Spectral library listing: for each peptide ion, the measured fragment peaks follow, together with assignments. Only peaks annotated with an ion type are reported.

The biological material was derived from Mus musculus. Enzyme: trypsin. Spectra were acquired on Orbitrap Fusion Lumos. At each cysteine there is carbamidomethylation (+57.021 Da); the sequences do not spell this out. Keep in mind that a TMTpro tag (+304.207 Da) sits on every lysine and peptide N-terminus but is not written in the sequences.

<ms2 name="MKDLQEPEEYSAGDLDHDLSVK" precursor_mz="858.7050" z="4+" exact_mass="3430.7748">
<peak_mz>110.072 451.324 677.395 637.422 750.506 612.872 492.298 865.538 356.148 305.216 227.103 854.969 1353.757 550.394 548.844 1002.604 136.076</peak_mz>
<height>999 850 797 774 579 526 487 354 321 310 294 253 249 226 173 170 165</height>
<label>"immonium H" "y1" "b6 2+" "y3" "y4" "b5 2+" "b3 2+" "y5" "int(EPE)" "cleaved tag" "int(EP)" "b9 2+" "b6" "y2" "b4 2+" "y6" "immonium Y"</label>
</ms2>
Confidence in the match: near certain, 99%

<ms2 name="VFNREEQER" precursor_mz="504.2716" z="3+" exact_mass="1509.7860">
<peak_mz>175.120 1090.497 120.082 404.286 690.306 561.266 943.422 112.088 432.223 158.093 305.216 551.354 415.195 540.295 102.055 554.268</peak_mz>
<height>999 596 540 421 334 252 242 214 211 170 162 134 129 116 114 108</height>
<label>"y1" "y8-NH3" "immonium F" "b1" "y5" "y4" "y7-NH3" "immonium R-NH3" "y3" "y1-NH3" "cleaved tag" "b2" "y3-NH3" "b6 2+" "immonium E" "y8 2+"</label>
</ms2>
Confidence in the match: near certain, 99%